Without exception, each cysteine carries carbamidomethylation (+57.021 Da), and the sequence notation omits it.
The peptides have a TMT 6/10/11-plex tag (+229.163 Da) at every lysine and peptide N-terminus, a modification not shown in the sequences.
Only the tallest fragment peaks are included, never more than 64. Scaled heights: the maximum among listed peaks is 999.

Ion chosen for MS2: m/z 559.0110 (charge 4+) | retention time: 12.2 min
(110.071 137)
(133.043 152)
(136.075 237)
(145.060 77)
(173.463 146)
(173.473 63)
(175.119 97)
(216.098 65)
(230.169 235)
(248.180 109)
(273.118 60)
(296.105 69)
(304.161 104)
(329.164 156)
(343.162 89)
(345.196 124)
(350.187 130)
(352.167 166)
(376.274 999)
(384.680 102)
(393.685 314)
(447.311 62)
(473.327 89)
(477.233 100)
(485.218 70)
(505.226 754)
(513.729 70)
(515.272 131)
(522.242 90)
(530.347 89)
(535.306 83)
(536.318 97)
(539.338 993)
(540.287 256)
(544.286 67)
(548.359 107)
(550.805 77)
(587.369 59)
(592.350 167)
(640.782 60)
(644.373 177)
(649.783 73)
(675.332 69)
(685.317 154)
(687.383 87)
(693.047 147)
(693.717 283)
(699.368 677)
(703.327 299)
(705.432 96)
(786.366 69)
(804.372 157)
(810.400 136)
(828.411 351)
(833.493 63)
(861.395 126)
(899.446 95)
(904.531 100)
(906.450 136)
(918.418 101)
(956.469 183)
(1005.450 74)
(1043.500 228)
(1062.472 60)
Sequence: DCPTTGGSGQSGAECYK
ID confidence: 0.99
Precursor error: -2.0 ppm; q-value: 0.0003; Protein's organism: Chaetomium thermophilum
Peak identities: y1 = 376.27; y2 = 539.34; b2 = 505.23; y3 = 699.37; y4 = 828.41; b4 = 703.33; Imm-Y = 136.08; intact tag = 230.17; y7 = 1043.50; y6 = 956.47; b5 = 804.37; b4-H2O = 685.32; Imm-C(cam) = 133.04; y4-H2O = 810.40; y3^2+ = 350.19; b6 = 861.40; b1 = 345.20; b7 = 918.42; a2 = 477.23; y5 = 899.45; int. GS = 145.06; b8 = 1005.45; b5-H2O = 786.37; a4 = 675.33; int. QS = 216.10; b9 = 1062.47; int. SGQ = 273.12

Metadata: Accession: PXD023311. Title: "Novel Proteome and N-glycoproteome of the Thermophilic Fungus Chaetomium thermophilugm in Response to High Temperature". The sample was sourced from Thermochaetoides thermophila. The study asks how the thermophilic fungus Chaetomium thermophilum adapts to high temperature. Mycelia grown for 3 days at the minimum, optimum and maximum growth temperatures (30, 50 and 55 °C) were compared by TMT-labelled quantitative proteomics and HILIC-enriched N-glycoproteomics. The sample: strain: CGMCC 3.17990; material: mycelium; medium: CCM medium; time: 3 days growth; temperature: 30, 50 and 55 °C mixed in one TMT set; fraction: 7. The proteins were cleaved with trypsin. MS instrument: Q Exactive Plus | fragmentation: HCD.